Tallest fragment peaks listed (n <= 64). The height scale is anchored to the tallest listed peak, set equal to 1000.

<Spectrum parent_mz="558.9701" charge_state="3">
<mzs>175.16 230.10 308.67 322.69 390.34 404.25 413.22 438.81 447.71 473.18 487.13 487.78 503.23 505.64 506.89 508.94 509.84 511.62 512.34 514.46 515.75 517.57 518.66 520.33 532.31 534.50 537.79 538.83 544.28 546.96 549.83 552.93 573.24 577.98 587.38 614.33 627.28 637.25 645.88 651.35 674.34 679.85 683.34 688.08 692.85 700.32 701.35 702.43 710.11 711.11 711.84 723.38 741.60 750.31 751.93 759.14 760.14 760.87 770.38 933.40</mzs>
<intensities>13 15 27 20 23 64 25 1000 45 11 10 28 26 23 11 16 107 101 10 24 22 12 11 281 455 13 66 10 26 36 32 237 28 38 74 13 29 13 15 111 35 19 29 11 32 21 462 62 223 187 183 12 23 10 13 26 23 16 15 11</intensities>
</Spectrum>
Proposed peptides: {"(+229.16)-GK(+229.16)YS(+79.97)PTVQTR": 0.99}
Chemical formula: C65[13C]8H122N17[15N]2O23P
Source protein: Periplakin (PPL, O60437)
Protein's organism: Homo sapiens
Precursor neutral mass: 1673.888 Da
Stretches of unproven order: G1-S4, P5-T6, T9-R10
Ions assigned: {"404.25": "y3", "438.81": "b4-H3PO4^2+", "503.23": "y4", "537.79": "b6-H3PO4^2+", "552.93": "p-H2O^3+", "651.35": "b8-H3PO4^2+", "683.34": "y6-H2O", "700.32": "b8^2+", "701.35": "y6", "702.43": "y6 M+1", "770.38": "y7-H3PO4"}

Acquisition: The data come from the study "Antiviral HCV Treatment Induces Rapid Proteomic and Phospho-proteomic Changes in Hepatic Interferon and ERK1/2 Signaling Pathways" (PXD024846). Species of origin: Homo sapiens. Lysates reduced, alkylated, methanol/chloroform precipitated, LysC/trypsin digested, TMT10plex labelled, pooled; Fe-NTA phosphopeptide enrichment; nanoLC C18 Orbitrap, SPS-MS3 (HCD) and a second HCD-MS2 ion-trap analysis. Experimental condition: material: liver biopsy; clinical group: chronic hepatitis C virus infection; treatment: before and after direct-acting antiviral therapy mixed in TMT plex. MS instrument: Orbitrap Fusion. Fragment m/z values are accurate only to about 0.5.